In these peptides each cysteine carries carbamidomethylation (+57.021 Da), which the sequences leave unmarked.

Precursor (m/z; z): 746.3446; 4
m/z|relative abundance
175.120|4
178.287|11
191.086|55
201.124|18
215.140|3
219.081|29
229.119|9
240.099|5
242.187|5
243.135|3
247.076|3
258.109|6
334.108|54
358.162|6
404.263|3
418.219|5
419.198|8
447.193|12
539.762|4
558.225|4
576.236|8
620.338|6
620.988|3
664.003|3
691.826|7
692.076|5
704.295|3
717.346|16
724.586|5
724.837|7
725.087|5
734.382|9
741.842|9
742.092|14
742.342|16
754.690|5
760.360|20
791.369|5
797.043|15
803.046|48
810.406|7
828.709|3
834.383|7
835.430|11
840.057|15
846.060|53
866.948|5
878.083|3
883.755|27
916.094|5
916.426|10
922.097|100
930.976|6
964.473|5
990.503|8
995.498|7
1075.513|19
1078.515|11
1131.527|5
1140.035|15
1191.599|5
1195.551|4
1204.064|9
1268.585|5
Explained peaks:
* 175.120 = y1
* 404.263 = y3
* 620.338 = y5
* 734.382 = y6
* 835.430 = y7
* 418.219 = y7++
* 964.473 = y8
* 1078.515 = y9
* 539.762 = y9++
* 1191.599 = y10
* 810.406 = y13++
* 866.948 = y14++
* 930.976 = y15++
* 620.988 = y15+++
* 995.498 = y16++
* 664.003 = y16+++
* 1075.513 = y17++
* 717.346 = y17+++
* 1140.035 = y18++
* 760.360 = y18+++
* 1204.064 = y19++
* 803.046 = y19+++
* 1268.585 = y20++
* 846.060 = y20+++
* 883.755 = y21+++
* 922.097 = y22+++
* 691.826 = y22++++
* 724.586 = y23++++
* 219.081 = b2
* 334.108 = b3
* 447.193 = b4
* 576.236 = b5
* 704.295 = b6
* 1131.527 = y18-NH3++
* 1195.551 = y19-NH3++
* 558.225 = b5-H2O
* 191.086 = a2
* 419.198 = a4
* 741.842 = parent-H2O++++
* 742.092 = parent-NH3++++
* 201.124 = int DL-CO
* 215.140 = int LE-CO
* 229.119 = int DL
* 240.099 = int EQ-H2O
* 243.135 = int LE
* 247.076 = int MD
* 258.109 = int EQ
* 358.162 = int DLE
* 692.076 = y22++++ isotope
* 724.837 = y23++++ isotope
* 725.087 = y23++++ 2nd isotope
* 742.342 = parent-NH3++++ isotope
Possible sequences:
#1 SMDLEQECEQLRE[Methyl]ELNETNSETKR 35%
#2 SMDLEQECEQLREE[Methyl]LNETNSETKR 35%
#3 SMDLEQECEQLR[Methyl]EELNETNSETKR 15%
Positional isomers that this scan does not fully resolve.
Organism: Escherichia coli
Neutral mass: 2981.349 Da

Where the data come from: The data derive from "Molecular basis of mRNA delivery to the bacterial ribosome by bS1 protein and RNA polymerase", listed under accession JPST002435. Sample source (organism): Escherichia coli. The sample: fraction: peptide SEC fraction 7. Proteins were cut into peptides with trypsin. Instrument: Orbitrap Fusion Lumos, HCD.